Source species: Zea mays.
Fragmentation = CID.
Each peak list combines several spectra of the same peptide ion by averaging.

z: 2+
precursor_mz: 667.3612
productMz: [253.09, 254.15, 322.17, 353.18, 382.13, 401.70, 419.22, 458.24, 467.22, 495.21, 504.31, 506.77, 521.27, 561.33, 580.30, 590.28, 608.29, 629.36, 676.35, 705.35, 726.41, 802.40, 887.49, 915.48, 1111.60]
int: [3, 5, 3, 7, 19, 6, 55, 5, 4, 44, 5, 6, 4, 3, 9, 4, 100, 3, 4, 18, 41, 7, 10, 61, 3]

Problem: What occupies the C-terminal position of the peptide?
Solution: It is phenylalanine (F).

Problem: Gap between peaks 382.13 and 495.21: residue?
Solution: A gap of 113.08 fits leucine or isoleucine (L/I), residue mass 113.08.

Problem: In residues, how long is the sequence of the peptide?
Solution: Length: 12 residues.

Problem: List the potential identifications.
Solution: DHEILPPLPVGF (confident)

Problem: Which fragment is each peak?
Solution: 322.17 -> y3; 419.22 -> y4; 629.36 -> y6; 726.41 -> y7; 253.09 -> b2; 382.13 -> b3; 495.21 -> b4; 608.29 -> b5; 705.35 -> b6; 353.18 -> b6++; 802.40 -> b7; 401.70 -> b7++; 915.48 -> b8; 458.24 -> b8++; 506.77 -> b9++; 1111.60 -> b10; 590.28 -> b5-H2O; 467.22 -> a4; 580.30 -> a5; 887.49 -> a8; 254.15 -> PVG internal; 504.31 -> PPLPV internal; 561.33 -> PPLPVG internal

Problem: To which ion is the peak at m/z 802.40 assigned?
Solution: That peak, m/z 802.40, is b7: the first 7 residues (DHEILPP), charge 1+.

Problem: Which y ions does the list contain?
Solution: y3, y4, y6 and y7.